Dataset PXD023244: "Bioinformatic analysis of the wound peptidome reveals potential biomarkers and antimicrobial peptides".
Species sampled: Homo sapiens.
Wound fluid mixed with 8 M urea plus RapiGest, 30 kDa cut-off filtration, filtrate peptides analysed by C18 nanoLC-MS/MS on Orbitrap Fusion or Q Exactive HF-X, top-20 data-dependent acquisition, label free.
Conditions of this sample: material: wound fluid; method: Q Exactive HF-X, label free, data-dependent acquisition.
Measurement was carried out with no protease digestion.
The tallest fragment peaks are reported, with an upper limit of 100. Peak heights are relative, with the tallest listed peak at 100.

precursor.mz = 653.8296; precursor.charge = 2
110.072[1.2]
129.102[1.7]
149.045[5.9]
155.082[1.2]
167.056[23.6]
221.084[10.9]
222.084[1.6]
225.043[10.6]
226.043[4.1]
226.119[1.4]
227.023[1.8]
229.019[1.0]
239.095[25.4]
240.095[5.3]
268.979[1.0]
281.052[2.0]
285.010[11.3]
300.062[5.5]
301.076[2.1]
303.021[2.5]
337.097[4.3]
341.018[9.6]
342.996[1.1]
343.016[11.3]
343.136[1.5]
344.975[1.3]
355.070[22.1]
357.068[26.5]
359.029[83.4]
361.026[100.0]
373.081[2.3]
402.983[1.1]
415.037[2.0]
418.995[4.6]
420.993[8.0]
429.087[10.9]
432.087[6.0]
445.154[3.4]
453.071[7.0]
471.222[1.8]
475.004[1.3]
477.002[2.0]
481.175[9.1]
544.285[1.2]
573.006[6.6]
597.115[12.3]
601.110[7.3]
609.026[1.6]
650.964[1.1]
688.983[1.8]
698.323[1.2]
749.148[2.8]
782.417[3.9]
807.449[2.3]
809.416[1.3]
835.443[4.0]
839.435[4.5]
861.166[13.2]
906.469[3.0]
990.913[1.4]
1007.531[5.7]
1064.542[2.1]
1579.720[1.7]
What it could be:
1. GNAGPAGPAGPRGEV (0.90)
PTMs: none; Calculated mass: 1305.6426 Da; Share of listed intensity explained: 3%; Backbone bonds with an ion: 4 of 14; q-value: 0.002; Protein: Collagen alpha-2(I) chain (COL1A2, P08123); Residues: 271-285; Taxon: Homo sapiens; Precursor neutral mass: 1305.645 Da; Order taken from the database: G1-A3, P5-A6, P8-V15
Labelled peaks: y8 at 782.42; y9 at 839.44; y11 at 1007.53; y12 at 1064.54